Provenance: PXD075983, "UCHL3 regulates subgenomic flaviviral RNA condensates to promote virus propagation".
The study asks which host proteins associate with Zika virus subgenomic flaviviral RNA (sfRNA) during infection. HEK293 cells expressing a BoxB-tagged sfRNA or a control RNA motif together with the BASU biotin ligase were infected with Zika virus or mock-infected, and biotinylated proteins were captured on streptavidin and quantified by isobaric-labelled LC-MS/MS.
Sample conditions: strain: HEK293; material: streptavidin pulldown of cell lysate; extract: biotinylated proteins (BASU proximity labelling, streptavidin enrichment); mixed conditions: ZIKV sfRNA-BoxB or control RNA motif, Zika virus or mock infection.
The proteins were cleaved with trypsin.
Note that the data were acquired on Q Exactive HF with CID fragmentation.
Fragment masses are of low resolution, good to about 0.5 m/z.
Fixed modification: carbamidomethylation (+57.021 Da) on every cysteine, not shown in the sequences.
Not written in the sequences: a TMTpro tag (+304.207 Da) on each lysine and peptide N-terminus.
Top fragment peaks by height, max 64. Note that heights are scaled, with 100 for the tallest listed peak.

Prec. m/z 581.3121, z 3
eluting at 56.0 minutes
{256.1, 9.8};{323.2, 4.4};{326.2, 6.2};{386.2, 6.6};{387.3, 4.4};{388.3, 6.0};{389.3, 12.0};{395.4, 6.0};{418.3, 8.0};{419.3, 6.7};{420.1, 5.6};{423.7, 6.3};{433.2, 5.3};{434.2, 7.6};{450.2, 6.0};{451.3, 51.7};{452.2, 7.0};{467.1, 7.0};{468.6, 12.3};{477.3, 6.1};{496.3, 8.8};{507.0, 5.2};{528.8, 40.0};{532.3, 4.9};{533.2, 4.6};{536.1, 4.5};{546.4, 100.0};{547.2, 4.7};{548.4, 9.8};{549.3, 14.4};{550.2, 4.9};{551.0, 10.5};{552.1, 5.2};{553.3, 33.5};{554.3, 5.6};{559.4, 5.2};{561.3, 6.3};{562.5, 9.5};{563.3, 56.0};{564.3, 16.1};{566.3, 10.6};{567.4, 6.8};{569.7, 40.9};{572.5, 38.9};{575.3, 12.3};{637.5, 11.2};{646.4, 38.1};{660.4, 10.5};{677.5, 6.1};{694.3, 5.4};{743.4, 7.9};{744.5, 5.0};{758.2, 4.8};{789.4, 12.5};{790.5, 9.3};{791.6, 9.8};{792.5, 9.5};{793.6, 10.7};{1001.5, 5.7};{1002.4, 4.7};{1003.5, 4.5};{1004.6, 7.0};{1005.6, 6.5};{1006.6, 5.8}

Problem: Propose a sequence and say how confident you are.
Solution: LNQEGSDNEK (99%)

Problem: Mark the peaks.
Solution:
418.3 → b1
423.7 → b5²⁺
451.3 → y1
452.2 → y1 iso1
477.3 → y6²⁺
532.3 → b2
563.3 → y2-NH3
564.3 → y2-NH3 iso1
575.3 → p-H2O³⁺
637.5 → b9-H2O²⁺
646.4 → b9²⁺
660.4 → b3
694.3 → y3
789.4 → b4

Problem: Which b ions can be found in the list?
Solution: b1, b2, b3, b4, b5 and b9.

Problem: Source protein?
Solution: Protein Hook homolog 3 (HOOK3, Q86VS8), residues 479 to 488.